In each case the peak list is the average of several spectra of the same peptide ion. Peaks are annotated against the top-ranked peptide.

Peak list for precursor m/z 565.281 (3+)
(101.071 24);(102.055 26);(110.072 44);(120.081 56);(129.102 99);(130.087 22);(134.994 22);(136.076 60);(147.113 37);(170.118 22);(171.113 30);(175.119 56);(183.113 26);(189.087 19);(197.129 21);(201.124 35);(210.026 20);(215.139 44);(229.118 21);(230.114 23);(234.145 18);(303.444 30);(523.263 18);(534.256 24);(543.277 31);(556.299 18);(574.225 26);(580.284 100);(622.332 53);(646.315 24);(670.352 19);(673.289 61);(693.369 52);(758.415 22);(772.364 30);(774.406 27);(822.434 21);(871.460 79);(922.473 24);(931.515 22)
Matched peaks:
175.119,y1 +R
523.263,y4 +YGQ
580.284,y5 +G
693.369,y6 +L
922.473,y8 +TQ
574.225,b5
673.289,b6 +V
772.364,b7 +V
101.071,immonium Q
110.072,immonium H
136.076,immonium Y
What it could be:
1) HYGTDVVTQLGYGQR (confidence 0.99)
Modified residues: none; Explained intensity: 35%; Taxon: Escherichia coli; Order not shown by the fragments: H1-D5, T8-Q9, Y12-Q14

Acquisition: The origin of the sample is Escherichia coli. Fragmentation = HCD.